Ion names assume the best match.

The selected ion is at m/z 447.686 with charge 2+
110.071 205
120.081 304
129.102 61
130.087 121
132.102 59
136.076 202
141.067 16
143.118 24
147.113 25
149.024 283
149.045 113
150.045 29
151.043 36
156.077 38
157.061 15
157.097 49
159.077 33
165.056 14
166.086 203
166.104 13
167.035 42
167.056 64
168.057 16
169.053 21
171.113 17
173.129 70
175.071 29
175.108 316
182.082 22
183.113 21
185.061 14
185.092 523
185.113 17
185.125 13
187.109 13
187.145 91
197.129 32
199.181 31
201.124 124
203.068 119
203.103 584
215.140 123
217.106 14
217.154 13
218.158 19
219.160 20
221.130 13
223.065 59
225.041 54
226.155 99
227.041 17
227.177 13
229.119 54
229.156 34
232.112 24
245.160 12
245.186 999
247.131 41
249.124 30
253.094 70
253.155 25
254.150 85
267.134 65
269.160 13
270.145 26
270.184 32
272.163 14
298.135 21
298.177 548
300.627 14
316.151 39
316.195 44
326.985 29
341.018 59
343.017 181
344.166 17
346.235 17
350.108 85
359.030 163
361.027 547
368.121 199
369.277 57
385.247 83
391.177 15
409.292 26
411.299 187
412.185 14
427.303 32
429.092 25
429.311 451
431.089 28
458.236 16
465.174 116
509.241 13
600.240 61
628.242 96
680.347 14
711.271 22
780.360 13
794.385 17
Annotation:
m/z 166.086: y1
m/z 267.134: y2
m/z 253.094: b2
m/z 368.121: b3
m/z 465.174: b4
m/z 628.242: b5
m/z 249.124: y2-H2O
m/z 412.185: y3-H2O
m/z 509.241: y4-H2O
m/z 350.108: b3-H2O
m/z 711.271: b6-H2O
m/z 600.240: a5
m/z 110.071: Imm-H
m/z 120.081: Imm-F
m/z 136.076: Imm-Y
Peptide matches:
  HDDPYTF, toss-up, 50%

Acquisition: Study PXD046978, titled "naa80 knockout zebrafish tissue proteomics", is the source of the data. The sample under study is from Danio rerio. The proteins underwent trypsin digestion. MS/MS on Orbitrap Exploris 480, fragmentation by HCD.